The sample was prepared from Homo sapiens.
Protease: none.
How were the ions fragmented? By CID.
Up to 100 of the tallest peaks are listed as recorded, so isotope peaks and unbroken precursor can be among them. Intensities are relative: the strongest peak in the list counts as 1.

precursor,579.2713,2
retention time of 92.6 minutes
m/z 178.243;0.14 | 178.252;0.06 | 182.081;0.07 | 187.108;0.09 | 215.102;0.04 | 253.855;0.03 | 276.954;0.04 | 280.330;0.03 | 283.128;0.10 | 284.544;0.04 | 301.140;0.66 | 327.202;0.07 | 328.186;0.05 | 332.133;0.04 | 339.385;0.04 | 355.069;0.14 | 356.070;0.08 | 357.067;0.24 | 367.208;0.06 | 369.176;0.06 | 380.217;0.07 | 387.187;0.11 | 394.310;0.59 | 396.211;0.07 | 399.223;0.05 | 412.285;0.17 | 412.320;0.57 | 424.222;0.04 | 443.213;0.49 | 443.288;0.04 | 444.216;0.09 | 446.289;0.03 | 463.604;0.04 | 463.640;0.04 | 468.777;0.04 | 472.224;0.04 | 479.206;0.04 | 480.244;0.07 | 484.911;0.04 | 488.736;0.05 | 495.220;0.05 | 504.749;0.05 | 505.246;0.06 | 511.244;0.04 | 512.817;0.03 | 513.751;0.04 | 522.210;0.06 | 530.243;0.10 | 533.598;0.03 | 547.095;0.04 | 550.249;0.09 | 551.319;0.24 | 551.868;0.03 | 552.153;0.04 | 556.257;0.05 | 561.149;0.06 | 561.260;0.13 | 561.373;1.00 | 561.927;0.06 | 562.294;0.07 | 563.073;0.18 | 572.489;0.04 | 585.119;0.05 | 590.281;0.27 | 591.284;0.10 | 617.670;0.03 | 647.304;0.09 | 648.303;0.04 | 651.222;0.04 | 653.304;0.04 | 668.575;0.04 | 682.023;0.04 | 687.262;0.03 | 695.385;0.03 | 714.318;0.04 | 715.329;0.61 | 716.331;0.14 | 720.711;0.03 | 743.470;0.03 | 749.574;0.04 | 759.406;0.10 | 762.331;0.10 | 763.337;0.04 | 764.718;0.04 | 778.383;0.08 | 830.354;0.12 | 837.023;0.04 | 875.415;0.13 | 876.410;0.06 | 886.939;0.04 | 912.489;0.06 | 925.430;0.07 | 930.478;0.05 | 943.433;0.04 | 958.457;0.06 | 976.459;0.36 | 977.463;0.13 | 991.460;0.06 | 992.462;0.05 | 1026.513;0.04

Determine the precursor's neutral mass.
It comes to 1156.528 Da, via (m/z − 1.00728) × 2.

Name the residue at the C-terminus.
Tyrosine (Y)

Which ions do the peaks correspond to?
y1 = 182.081; y2 = 283.128; y3 = 396.211; y4 = 511.244; y6 = 715.329; y7 = 830.354; y8 = 943.433; b2 = 215.102; b3 = 328.186; b4 = 443.213; b5 = 590.281; b6 = 647.304; b7 = 762.331; b8 = 875.415; b9 = 976.459; y5-H2O = 550.249; y8-H2O = 925.430; b9-H2O = 958.457; a2 = 187.108; int GDLT = 387.187; b4+i = 444.216; b5+i = 591.284; b6+i = 648.303; y6+i = 716.331; b7+i = 763.337; b9+i = 977.463

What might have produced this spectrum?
{"DVLDFGDLTY": "secure"}

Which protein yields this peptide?
Centrosomal protein of 192 kDa (CEP192, Q8TEP8), residues 1503 to 1512.

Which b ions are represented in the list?
b2, b3, b4, b5, b6, b7, b8 and b9.